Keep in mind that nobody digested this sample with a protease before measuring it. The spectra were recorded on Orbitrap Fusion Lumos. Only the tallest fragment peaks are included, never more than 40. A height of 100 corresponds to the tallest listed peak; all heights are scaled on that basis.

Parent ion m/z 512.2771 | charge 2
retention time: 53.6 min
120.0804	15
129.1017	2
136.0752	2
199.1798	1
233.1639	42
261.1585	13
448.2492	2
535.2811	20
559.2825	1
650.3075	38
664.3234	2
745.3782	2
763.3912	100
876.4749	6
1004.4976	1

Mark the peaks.
| m/z | ion |
|---|---|
| 763.3912 | y7+ |
| 233.1639 | a2+ |
| 650.3075 | y6+ |
| 535.2811 | y5+ |
| 120.0804 | imm. F |
| 261.1585 | b2+ |
| 876.4749 | y8+ |
| 448.2492 | y4+ |
| 745.3782 | y7-H2O+ |

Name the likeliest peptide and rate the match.
FIIDSSRSV (99%)

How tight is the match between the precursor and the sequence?
Against the calculated m/z of 512.2771, the error is 0.0 ppm.

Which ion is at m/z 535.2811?
m/z 535.2811 is labelled y5+, which refers to the last 5 residues (SSRSV), charge 1+.